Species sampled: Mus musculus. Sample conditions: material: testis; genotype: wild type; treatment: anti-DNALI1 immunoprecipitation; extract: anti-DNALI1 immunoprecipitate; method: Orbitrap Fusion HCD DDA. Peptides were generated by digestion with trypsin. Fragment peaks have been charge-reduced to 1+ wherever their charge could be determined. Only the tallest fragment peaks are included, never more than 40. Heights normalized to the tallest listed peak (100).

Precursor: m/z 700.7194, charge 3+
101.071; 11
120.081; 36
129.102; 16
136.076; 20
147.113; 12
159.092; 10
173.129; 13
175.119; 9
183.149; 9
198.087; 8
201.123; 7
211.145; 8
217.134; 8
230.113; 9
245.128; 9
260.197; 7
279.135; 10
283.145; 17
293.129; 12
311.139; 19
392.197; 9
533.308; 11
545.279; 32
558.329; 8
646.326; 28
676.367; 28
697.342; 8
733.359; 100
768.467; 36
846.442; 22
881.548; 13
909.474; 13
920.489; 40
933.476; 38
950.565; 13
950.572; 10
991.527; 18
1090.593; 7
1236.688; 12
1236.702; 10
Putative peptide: IPFISPLLSAQSISTGNQAR
Estimated confidence: high
Modified residues: none
Formula: C93H154N26O29
Calculated monoisotopic mass: 2099.1375 Da
Matched intensity: 58%
Bonds covered: 10 of 19
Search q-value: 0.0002
Source protein: Acrosin-binding protein (Acrbp, Q3V140)
Organism: Mus musculus
Residues whose order the peaks leave open: I1-P2, F3-S5, P6-L7, S9-Q11, G16-A19
Fragment assignments: Imm-Q 101.071; Imm-F 120.081; int(IS-CO) 173.129; y1 175.119; a2 183.149; int(IS) 201.123; b2 211.145; int(PF-CO) 217.134; int(PF) 245.128; y5 545.279; b5 558.329; y6 646.326; y7 733.359; b7 768.467; y8 846.442; b8 881.548; y9 933.476; b9-H2O 950.572; b12-H2O 1236.702